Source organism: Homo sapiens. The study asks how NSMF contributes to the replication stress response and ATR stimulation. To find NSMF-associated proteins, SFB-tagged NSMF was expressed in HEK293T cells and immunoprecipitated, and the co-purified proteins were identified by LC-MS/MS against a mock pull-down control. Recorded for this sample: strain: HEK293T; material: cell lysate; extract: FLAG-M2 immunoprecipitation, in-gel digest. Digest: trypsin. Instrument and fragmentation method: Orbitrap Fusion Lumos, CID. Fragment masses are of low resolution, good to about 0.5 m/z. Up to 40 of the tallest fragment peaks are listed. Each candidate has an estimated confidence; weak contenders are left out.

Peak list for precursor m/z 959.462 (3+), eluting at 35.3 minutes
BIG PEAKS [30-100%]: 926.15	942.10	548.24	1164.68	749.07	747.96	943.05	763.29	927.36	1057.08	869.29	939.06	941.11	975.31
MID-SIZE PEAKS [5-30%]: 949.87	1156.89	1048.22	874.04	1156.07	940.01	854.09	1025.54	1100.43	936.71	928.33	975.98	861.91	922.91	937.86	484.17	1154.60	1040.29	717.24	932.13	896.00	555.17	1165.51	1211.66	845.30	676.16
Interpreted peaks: 548.24 -> y(4) | 676.16 -> y(5) | 763.29 -> y(6) | 869.29 -> b(15)^2+ | 926.15 -> b(16)^2+ or y(7) | 975.31 -> b(17)^2+ | 1025.54 -> y(8) | 1048.22 -> b(18)-H2O^2+ | 1057.08 -> b(18)^2+ | 1100.43 -> b(19)^2+ | 1154.60 -> b(10) or y(19)^2+ | 1164.68 -> b(20)^2+
Best match: NLNIINTHAYNQPEDLVYSQPEM(+15.99)R picked at isotope +1
Estimated probability: 85%
Formula: C124H191N35O42S; Matched intensity: 38%; Cleavages seen: 6 of 23; Source protein: Tyrosine-protein phosphatase non-receptor type 14 (PTPN14, Q15678); Protein positions: 468-491; Protein's organism: Homo sapiens; Precursor neutral mass: 2875.364 Da (M+1 peak); Stretches of unproven order: N1-D15, P21-R24